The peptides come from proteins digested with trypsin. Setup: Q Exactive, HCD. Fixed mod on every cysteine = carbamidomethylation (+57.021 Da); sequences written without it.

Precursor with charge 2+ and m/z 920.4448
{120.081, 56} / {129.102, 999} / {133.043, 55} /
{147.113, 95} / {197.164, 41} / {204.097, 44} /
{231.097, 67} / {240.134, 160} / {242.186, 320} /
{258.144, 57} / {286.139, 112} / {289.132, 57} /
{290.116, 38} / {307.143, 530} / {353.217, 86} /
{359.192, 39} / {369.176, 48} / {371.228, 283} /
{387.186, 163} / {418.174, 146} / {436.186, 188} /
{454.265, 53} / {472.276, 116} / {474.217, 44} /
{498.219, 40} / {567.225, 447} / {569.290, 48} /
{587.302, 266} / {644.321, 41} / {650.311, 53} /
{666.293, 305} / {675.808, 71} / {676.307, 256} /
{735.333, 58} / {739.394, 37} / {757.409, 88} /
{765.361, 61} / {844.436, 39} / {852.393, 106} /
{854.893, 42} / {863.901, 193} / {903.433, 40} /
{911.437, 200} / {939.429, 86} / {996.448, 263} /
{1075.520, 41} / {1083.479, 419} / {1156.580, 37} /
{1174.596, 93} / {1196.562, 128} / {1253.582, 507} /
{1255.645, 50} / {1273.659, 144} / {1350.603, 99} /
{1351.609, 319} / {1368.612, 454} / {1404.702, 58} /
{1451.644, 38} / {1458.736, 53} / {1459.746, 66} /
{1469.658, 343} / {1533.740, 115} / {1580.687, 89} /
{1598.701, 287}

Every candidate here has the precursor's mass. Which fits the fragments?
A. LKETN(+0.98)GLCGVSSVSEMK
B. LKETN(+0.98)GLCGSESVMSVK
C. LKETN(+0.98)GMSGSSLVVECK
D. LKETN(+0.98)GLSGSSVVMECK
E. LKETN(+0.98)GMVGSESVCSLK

Choice D (LKETN(+0.98)GLSGSSVVMECK). Counting the matched b and y ions gives 15 for A, 15 for B, 17 for C, 29 for D and 14 for E.

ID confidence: 99%
Fragment assignments: 129.102: y1-H2O | 307.143: y2 | 1253.582: y12 | 1368.612: y13 | 567.225: y4 | 1083.479: y10 | 1469.658: y14 | 242.186: b2 | 666.293: y5 | 1598.701: y15 | 371.228: b3 | 587.302: b5 | 996.448: y9 | 911.437: prec-H2O(2+) | 863.901: y16(2+) | 436.186: y3 | 387.186: int TN(+0.98)GL | 240.134: int KE-H2O | 418.174: y3-H2O | 1273.659: b13 | 1196.562: y11 | 472.276: b4 | 1533.740: b15 | 286.139: int N(+0.98)GL | 852.393: y7 | 1350.603: y13-H2O | 147.113: y1 | 1174.596: b12 | 1580.687: y15-H2O | 757.409: b7 | 353.217: b3-H2O | 939.429: y8 | 675.808: y13-H2O(2+) | 231.097: int ET | 765.361: y6 | 1404.702: b14 | 735.333: y14(2+) | 258.144: int KE | 289.132: y2-H2O | 133.043: imm(C(cam)) | 454.265: b4-H2O | 1255.645: b13-H2O | 569.290: b5-H2O | 474.217: int KETN(+0.98) | 854.893: y16-H2O(2+) | 644.321: b6 | 1075.520: b11 | 359.192: int KET | 844.436: b8 | 290.116: y2-NH3 | 1451.644: y14-H2O | 739.394: b7-H2O | 1156.580: b12-H2O